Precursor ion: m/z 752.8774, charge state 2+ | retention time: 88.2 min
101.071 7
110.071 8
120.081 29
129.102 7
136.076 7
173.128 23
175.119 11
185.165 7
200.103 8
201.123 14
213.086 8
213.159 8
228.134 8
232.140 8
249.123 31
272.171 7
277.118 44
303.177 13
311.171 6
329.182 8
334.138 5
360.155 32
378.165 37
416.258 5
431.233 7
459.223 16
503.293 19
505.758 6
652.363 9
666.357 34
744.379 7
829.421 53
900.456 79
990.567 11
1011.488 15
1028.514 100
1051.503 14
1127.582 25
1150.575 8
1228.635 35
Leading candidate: FETVQAYYSIAGR
Reliability: 0.99
Modifications: none
Molecular formula: C69H101N17O21
Mass error: +3.0 ppm
Matched intensity: 86%
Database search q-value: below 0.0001
Order not fixed by the main ion series: F1-E2
Matched peaks: 175.119 is y1 | 232.140 is y2 | 303.177 is y3 | 416.258 is y4 | 503.293 is y5 | 666.357 is y6 | 829.421 is y7 | 900.456 is y8 | 1028.514 is y9 | 1127.582 is y10 | 1228.635 is y11 | 277.118 is b2 | 378.165 is b3 | 1011.488 is y9-NH3 | 505.758 is y9-H2O^2 | 360.155 is b3-H2O | 459.223 is b4-H2O | 249.123 is a2 | 173.128 is int(TV-CO) | 200.103 is int(QA) | 201.123 is int(TV) | 228.134 is int(VQ) | 311.171 is int(TVQ-H2O) | 329.182 is int(TVQ) | 101.071 is imm(Q) | 120.081 is imm(F) | 136.076 is imm(Y)

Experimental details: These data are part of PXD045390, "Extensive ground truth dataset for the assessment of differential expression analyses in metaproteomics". The proteins were cleaved with trypsin. Acquired on Orbitrap Exploris 480 with HCD.